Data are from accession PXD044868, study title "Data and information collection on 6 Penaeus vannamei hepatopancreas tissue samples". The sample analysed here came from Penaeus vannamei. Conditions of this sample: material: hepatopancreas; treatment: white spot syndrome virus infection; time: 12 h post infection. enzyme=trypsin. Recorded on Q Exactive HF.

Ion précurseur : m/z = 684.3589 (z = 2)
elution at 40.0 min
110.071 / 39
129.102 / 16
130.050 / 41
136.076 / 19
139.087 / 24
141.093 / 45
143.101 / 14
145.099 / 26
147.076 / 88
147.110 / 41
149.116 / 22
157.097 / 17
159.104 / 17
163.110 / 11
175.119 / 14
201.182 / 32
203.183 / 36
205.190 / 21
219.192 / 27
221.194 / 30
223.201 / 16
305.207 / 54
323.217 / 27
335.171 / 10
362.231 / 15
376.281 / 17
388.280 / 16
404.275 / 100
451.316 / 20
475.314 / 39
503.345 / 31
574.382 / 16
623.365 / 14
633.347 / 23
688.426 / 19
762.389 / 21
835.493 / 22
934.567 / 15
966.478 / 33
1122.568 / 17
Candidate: [+304.2054]-VNDEFGVGVQ - 99%
Intensity explained: 31% | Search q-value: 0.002 | Species: Penaeus vannamei | Neutral mass: 1366.703 Da | Peptide ends: one end was not made by the enzyme | Residues whose order the peaks leave open: N2-D3, F5-G6, V7-G8
Fragment assignments: y1-NH3 at 130.050 | y1 at 147.076 | a1 at 376.281 | b1 at 404.275 | b3 at 633.347 | b4 at 762.389 | b6 at 966.478 | b8 at 1122.568